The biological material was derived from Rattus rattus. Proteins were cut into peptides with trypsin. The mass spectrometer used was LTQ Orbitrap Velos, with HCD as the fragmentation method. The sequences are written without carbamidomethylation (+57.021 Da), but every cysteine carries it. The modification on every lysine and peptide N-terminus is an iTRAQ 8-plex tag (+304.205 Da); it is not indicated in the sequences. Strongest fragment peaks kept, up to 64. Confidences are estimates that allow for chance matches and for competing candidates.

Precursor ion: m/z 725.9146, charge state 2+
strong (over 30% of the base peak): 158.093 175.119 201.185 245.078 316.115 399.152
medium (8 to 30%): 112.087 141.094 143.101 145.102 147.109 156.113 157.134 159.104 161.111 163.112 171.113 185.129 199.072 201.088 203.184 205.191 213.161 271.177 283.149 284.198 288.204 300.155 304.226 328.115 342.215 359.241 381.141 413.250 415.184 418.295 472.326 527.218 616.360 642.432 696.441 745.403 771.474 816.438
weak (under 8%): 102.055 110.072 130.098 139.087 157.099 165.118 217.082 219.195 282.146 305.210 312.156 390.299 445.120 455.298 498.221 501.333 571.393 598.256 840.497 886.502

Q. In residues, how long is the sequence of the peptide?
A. Number of residues: 10.

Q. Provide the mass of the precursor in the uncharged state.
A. The neutral mass is 1449.815 Da, from (m/z − 1.00728) × 2.

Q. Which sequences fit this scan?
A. LM(+15.99)DEAVLALR, very high, 99%

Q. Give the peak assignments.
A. 102.055 = imm(E), 112.087 = imm(R-NH3), 158.093 = y1-NH3, 175.119 = y1, 271.177 = y2-NH3, 282.146 = int(EAV-H2O), 284.198 = int(AVL), 288.204 = y2, 300.155 = int(EAV), 305.210 = intact tag, 316.115 = int(DEA), 342.215 = y3-NH3, 359.241 = y3, 390.299 = a1, 415.184 = int(DEAV), 418.295 = b1, 455.298 = y4-NH3, 472.326 = y4, 501.333 = b2-CH4SO, 571.393 = y5, 616.360 = b3-CH4SO, 642.432 = y6, 745.403 = b4-CH4SO, 771.474 = y7, 816.438 = b5-CH4SO, 886.502 = y8

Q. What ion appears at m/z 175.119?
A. m/z 175.119 is labelled y1, which refers to the last residue (R), charge 1+.